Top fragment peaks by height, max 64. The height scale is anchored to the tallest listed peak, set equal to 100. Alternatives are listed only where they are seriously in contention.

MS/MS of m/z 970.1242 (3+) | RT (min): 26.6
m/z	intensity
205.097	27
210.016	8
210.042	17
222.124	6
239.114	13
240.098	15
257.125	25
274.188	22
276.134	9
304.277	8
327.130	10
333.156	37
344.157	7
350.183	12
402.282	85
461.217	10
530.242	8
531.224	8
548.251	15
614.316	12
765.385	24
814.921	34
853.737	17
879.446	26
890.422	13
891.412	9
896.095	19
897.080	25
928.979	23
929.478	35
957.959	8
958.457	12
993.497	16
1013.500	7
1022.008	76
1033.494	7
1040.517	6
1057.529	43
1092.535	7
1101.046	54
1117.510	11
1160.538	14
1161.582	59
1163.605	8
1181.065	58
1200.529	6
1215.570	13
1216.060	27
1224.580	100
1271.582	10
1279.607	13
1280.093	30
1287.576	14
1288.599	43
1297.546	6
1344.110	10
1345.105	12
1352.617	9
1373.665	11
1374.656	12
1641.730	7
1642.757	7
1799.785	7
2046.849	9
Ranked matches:
1) GFQQSC[Carbamidomethyl]SAGEVEVRPDGSASVNEDVRK [99%]
Elemental formula: C118H190N38O46S | Precursor mass error: +3.1 ppm | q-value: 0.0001 | Residues whose order the peaks leave open: G1-F2, P15-D16, G17-D24, V25-K27
Peak annotations:
205.097,b2
257.125,internal-QQ
276.134,internal-FQ
333.156,b3
344.157,internal-QQS
402.282,y3
461.217,b4
530.242,b5-H2O
531.224,b5-NH3
548.251,b5
765.385,y14++
814.921,y15++
879.446,y16++
928.979,y17++
929.478,y8-NH3
993.497,y18++
1013.500,y19-NH3++
1022.008,y19++
1057.529,y20++
1092.535,y21-NH3++
1101.046,y21++
1161.582,y11
1181.065,y22++
1215.570,y23-H2O++
1216.060,y23-NH3++
1224.580,y23++
1279.607,y24-H2O++
1280.093,y24-NH3++
1288.599,y24++
1344.110,y25-NH3++
1352.617,y25++
1373.665,y13

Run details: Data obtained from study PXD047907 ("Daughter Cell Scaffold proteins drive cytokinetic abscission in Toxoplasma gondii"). The biological material was derived from Toxoplasma gondii GT1. Sample details: material: tachyzoites. The digesting enzyme was trypsin. Instrument: Q Exactive.